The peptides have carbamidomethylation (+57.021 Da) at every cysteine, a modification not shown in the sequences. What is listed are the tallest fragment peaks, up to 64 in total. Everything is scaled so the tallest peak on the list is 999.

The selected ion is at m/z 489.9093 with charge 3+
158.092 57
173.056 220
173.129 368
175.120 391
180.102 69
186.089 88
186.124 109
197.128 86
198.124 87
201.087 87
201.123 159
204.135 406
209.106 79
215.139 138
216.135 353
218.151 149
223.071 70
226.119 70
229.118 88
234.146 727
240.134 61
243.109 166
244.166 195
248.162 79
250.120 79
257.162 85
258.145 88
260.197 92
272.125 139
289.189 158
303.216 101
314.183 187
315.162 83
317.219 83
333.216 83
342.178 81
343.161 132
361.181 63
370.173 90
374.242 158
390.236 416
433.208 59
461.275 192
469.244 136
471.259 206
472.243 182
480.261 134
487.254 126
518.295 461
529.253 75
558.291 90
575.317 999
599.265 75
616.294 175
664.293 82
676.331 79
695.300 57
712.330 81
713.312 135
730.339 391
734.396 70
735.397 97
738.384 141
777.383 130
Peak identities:
234.15,y2 +SK
333.22,y3 +V
390.24,y4 +G
461.28,y5 +A
518.30,y6 +G
575.32,y7 +G
738.38,y8 +Y
173.06,b2 +GD
487.25,b5 +SKV
616.29,b6 +E
730.34,b7 +N
216.14,y2-H2O
558.29,y7-NH3
361.18,y8-NH3²⁺
370.17,b4-H2O
469.24,b5-H2O
599.27,b6-NH3
712.33,b7-H2O
713.31,b7-NH3
186.09,int. GGA
201.12,int. VE-CO
229.12,int. VE
243.11,int. GGAG
343.16,int. VEN
471.26,int. KVEN
Match: GDSKVENYGGAGVSK
Confidence: 0.99
Not ruled out: none in contention
Modified residues: none
Formula: C61H98N18O24
Matched intensity: 55%
Bond coverage: 10 of 14
Protein: Arylphorin subunit alpha (A0A8R2C8Y4)
Residues: 663-677
Organism: Bombyx mori
Order taken from the database: G1-D2, S3-V5, S14-K15

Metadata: The biological material was derived from Bombyx mori. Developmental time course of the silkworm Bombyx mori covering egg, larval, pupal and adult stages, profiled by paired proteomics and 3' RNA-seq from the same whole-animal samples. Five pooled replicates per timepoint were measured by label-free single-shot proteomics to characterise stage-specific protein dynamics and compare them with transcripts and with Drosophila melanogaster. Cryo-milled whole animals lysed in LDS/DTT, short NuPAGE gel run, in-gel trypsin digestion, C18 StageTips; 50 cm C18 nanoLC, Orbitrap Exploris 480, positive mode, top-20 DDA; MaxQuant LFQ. Conditions of this sample: material: whole animal; time: pupa, day 3 post-pupation; stage: pupa. The digestion used trypsin. Measured on Orbitrap Exploris 480 (HCD).